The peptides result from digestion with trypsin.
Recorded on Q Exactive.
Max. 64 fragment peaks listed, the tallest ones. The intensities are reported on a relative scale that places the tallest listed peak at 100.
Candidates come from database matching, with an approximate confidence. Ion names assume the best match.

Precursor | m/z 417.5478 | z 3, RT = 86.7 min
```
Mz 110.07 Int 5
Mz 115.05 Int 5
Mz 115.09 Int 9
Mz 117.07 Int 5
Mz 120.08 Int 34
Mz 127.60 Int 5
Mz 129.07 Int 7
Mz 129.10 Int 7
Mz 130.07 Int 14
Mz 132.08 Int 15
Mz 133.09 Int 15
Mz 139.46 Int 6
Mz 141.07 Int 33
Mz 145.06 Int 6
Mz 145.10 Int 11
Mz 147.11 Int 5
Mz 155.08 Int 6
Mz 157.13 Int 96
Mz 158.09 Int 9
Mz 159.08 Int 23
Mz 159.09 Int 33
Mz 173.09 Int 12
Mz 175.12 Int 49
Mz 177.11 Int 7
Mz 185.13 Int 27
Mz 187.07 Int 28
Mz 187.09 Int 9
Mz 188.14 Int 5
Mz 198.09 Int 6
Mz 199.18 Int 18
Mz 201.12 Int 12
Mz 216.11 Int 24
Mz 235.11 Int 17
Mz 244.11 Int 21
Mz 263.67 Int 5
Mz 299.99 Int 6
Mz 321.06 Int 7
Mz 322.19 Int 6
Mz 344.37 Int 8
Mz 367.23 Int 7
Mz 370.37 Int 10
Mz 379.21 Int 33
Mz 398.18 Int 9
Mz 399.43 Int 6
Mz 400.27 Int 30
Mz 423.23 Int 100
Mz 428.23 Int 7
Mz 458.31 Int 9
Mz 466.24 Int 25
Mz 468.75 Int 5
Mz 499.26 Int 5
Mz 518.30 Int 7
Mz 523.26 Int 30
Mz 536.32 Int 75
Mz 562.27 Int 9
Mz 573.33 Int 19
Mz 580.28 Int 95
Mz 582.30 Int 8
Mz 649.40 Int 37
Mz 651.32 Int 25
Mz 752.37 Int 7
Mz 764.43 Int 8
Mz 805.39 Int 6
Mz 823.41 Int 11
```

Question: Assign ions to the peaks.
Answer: 157.13 [a(2)] | 580.28 [y(6)] | 175.12 [y(1)] | 120.08 [immonium F] | 379.21 [y(3)] | 159.09 [immonium W] | 523.26 [y(5)] | 185.13 [b(2)] | 651.32 [y(7)] | 466.24 [y(4)] | 216.11 [int. GW-CO] | 244.11 [int. GW] | 173.09 [int. AT] | 823.41 [y(9)] | 145.10 [int. AT-CO] | 158.09 [y(1)-NH3] | 562.27 [y(6)-H2O] | 582.30 [b(6)-H2O] | 752.37 [y(8)] | 428.23 [b(4)] | 129.07 [int. AG] | 805.39 [y(9)-H2O] | 145.06 [int. GS] | 155.08 [int. AT-H2O] | 322.19 [y(2)] | 117.07 [int. GS-CO] | 115.05 [int. GG] | 499.26 [b(5)]

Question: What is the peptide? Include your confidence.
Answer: ALGWATAGGSGFR
Est. probability: 0.99
Next best: none found

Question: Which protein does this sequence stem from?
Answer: Small ribosomal subunit protein uS11 (rpsK, P0A7S1, Escherichia coli), residues 41 to 53.